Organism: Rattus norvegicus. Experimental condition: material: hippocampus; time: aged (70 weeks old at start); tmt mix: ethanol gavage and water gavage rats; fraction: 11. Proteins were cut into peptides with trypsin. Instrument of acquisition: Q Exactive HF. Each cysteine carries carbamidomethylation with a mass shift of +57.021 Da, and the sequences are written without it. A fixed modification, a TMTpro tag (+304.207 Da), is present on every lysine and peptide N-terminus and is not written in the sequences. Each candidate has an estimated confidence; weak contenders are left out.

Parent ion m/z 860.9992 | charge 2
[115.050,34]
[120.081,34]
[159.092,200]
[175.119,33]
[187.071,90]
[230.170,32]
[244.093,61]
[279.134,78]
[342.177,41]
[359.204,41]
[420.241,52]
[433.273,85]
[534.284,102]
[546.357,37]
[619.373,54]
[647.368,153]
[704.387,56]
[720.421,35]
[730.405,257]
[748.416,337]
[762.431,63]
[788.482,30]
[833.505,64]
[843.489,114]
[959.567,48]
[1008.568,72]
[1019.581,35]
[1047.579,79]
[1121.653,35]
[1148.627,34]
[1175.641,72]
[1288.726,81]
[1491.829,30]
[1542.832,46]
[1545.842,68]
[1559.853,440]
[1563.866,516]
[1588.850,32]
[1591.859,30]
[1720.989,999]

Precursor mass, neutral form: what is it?
1719.984 Da, calculated as (m/z − 1.00728) × 2.

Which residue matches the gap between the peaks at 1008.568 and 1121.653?
The gap comes to 113.085. The residue that fits is leucine or isoleucine (L/I), residue mass 113.084.

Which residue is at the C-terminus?
Arginine, i.e. R.

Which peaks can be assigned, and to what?
mz,ion
175.119,y1 +R
359.204,y3 +PS
959.567,y8
1175.641,y10 +SE
1288.726,y11 +L
433.273,b1 +Q
546.357,b2 +L
762.431,b4 +SE
1008.568,b6 +VF
1121.653,b7 +I
342.177,y3-NH3
843.489,b5-H2O
1720.989,precursor
120.081,Imm-F

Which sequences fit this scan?
QLSEVFIQLPSR (confidence 99%)

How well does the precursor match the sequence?
theoretical_mz=860.9995; error=-0.3 ppm.